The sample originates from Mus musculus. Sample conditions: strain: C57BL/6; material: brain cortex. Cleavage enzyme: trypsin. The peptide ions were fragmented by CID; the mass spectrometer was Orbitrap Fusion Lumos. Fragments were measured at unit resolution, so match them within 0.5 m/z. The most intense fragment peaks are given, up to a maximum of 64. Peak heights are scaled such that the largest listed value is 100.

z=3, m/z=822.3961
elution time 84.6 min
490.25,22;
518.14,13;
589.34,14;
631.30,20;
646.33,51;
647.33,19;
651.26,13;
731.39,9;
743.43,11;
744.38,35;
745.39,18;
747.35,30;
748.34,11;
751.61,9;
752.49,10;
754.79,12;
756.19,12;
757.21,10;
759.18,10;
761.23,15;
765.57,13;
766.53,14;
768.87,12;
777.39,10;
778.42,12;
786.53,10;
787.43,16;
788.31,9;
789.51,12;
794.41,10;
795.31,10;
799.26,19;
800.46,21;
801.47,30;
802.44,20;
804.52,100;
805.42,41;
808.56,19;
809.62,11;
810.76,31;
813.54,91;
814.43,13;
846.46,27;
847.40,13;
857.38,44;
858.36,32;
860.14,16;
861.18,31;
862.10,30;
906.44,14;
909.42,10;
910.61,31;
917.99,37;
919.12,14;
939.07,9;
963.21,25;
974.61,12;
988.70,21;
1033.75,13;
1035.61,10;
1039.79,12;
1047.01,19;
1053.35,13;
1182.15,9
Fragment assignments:
  490.25 y(4)
  518.14 b(5)
  589.34 y(5)
  631.30 b(6)
  646.33 y(6)
  647.33 y(6) isotope
  744.38 b(7)
  745.39 b(7) isotope
  747.35 y(7)
  748.34 y(7) isotope
  810.76 b(15)²⁺
  846.46 y(8)
  847.40 y(8) isotope
  857.38 b(8)
  860.14 b(16)²⁺
  861.18 y(16)²⁺
  910.61 b(17)²⁺
  917.99 y(17)²⁺
  939.07 b(18)²⁺
  974.61 y(18)²⁺
  988.70 b(19)²⁺
Interpretation: Q[Deamidated]AADMILLDDNFASIVTGVEEGR
Match probability: 0.95
Formula: C105H169N27O39S
Calculated mass: 2464.1792 Da
Precursor mass error: -5.1 ppm
Explained intensity: 39%
Bonds covered: 9 of 22
Observed mass: 2464.166 Da